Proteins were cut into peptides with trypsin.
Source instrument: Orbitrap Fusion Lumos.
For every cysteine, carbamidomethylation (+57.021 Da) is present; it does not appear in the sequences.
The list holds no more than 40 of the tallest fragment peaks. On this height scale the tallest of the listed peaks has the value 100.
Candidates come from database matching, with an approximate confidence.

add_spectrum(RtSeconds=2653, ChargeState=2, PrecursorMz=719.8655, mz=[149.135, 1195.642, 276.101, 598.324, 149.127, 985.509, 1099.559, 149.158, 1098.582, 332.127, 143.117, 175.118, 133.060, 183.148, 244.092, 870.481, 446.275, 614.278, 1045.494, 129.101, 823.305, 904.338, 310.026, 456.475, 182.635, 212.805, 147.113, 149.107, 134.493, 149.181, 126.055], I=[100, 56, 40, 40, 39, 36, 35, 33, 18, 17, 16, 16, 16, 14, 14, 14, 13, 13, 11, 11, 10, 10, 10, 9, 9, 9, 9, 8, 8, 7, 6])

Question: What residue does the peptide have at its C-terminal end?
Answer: R = arginine.

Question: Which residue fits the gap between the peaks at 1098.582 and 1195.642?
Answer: The peaks are 97.060 apart, matching proline (P) with residue mass 97.053.

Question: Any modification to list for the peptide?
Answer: No, there is none to report.

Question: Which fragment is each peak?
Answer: 175.118: y1, 244.092: b2, 446.275: y4, 598.324: y11^2, 870.481: y8, 985.509: y9, 1098.582: y10, 1195.642: y11

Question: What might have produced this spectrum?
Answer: DQPLDSSHIASIR
Confidence: 99%
Other candidates: -